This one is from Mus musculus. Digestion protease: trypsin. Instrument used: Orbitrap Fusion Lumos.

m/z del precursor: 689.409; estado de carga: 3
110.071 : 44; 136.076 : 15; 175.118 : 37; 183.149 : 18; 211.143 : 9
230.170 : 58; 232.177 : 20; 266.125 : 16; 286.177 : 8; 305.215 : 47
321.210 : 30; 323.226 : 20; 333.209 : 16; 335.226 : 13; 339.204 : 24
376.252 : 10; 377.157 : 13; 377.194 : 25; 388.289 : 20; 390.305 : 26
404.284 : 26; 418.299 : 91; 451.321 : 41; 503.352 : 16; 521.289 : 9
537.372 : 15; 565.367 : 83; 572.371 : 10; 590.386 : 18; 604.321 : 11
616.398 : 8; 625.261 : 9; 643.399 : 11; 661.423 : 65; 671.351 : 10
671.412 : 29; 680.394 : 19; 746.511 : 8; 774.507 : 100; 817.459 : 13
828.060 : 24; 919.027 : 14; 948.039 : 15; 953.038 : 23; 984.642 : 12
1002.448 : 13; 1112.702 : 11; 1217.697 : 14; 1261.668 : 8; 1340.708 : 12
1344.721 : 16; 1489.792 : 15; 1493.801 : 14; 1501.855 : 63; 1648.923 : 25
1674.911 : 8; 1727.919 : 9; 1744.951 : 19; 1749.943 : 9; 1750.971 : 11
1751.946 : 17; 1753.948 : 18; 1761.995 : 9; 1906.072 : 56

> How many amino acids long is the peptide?
It has 9 residues.

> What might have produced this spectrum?
[TMTpro]-LFPEYK[TMTpro]DNK[TMTpro]
Confidence in the match: 98%

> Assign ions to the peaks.
136.076: Imm-Y | 305.215: intact tag | 390.305: a1 | 418.299: b1 | 451.321: y1 | 537.372: a2 | 565.367: b2 | 680.394: y3 | 1112.702: y4 | 1501.855: b7 | 1648.923: y8